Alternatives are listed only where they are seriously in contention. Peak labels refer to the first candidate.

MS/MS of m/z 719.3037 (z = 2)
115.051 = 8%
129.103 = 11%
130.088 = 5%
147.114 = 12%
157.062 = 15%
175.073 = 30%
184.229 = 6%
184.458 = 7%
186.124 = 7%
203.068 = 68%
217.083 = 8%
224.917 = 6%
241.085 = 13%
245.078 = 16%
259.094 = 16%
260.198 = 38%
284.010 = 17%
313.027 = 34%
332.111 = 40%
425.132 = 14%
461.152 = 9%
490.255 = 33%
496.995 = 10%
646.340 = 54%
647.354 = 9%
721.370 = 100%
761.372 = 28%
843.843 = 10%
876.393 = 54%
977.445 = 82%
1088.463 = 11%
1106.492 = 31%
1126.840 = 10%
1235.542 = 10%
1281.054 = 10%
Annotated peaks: y1 = 147.114, y2 = 260.198, y4 = 490.255, y6 = 646.340, y7 = 761.372, y8 = 876.393, y9 = 977.445, y10 = 1106.492, y11 = 1235.542, b2 = 203.068, b3 = 332.111, b4 = 461.152, y1-18 = 129.103, y1-17 = 130.088, a2 = 175.073, internal TD = 217.083, internal EE-18 = 241.085, internal DE = 245.078, internal EE = 259.094
Best match: SDEETDDGVDDLK (prob. 99%)
Modifications: none
Elemental formula: C56H88N14O30
Error: +9.6 ppm
Bonds covered: 9 of 12
Protein: DmX-like protein 1 (DMXL1, Q9Y485)
Location: 436-448
Taxon: Homo sapiens
Observed mass: 1436.593 Da
Order not shown by the fragments: S1-D2, G8-V9

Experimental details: Biological source: Homo sapiens. Peptides were generated by digestion with trypsin. Dissociation method: HCD.